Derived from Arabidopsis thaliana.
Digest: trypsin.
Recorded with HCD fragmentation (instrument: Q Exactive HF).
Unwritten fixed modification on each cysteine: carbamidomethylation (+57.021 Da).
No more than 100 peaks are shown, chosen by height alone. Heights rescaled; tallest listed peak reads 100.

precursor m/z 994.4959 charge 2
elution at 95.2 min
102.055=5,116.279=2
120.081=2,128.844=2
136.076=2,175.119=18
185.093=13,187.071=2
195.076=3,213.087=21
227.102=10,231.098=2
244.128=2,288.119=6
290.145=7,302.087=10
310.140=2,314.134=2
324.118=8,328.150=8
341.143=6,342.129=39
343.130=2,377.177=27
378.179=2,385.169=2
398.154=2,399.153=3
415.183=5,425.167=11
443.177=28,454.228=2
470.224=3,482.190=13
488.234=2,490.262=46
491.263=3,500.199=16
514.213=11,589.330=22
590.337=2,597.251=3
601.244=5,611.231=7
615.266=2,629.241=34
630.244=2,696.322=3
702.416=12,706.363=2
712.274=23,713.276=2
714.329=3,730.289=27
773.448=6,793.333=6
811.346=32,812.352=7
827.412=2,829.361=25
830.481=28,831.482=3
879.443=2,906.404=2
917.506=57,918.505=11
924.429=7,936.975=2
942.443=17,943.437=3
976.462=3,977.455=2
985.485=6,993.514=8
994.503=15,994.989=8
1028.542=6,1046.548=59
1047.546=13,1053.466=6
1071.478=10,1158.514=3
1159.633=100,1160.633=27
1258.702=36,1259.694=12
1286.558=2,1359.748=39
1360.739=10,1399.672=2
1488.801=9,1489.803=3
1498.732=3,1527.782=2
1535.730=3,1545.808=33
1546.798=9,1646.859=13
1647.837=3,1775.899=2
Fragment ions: 1159.633 -> y11 | 1046.548 -> y10 | 917.506 -> y9 | 490.262 -> y4 | 1359.748 -> y13 | 342.129 -> b3 | 1258.702 -> y12 | 629.241 -> b6 | 1545.808 -> y15 | 811.346 -> b8-H2O | 443.177 -> b4 | 830.481 -> y8 | 730.289 -> b7 | 377.177 -> y3 | 1160.633 -> y11+i | 829.361 -> b8 | 712.274 -> b7-H2O | 589.330 -> y5 | 213.087 -> b2 | 175.119 -> y1 | 942.443 -> b9 | 500.199 -> b5 | 1047.546 -> y10+i | 1646.859 -> y16 | 185.093 -> a2 | 482.190 -> b5-H2O | 702.416 -> y6 | 1259.694 -> y12+i | 514.213 -> int(PETGE) | 918.505 -> y9+i | 425.167 -> b4-H2O | 227.102 -> int(PE) | 1071.478 -> b10 | 1488.801 -> y14 | 324.118 -> b3-H2O | 328.150 -> int(PET) | 611.231 -> b6-H2O | 290.145 -> y2 | 924.429 -> b9-H2O | 812.352 -> b8-H2O+i | 985.485 -> prec-H2O^2 | 288.119 -> int(ETG) | 773.448 -> y7 | 1053.466 -> b10-H2O | 1028.542 -> y10-H2O | 601.244 -> a6 | 415.183 -> a4 | 102.055 -> imm(E) | 1489.803 -> y14+i | 831.482 -> y8+i | 195.076 -> b2-H2O | 491.263 -> y4+i | 1498.732 -> b15 | 1158.514 -> b11 | 630.244 -> b6+i | 1775.899 -> y17 | 879.443 -> y17-H2O^2 | 310.140 -> int(PET-H2O) | 314.134 -> a3 | 590.337 -> y5+i | 713.276 -> b7-H2O+i | 231.098 -> int(ET) | 1399.672 -> b14 | 187.071 -> int(GE) | 936.975 -> y18^2 | 385.169 -> int(PETG) | 615.266 -> int(PETGET) | 378.179 -> y3+i | 343.130 -> b3+i
Candidate: DPETGETVLESGALVLSDR (near certain, 99%)
Formula: C83H138N22O34; Calculated mass: 1986.9746 Da; Error: +1.3 ppm; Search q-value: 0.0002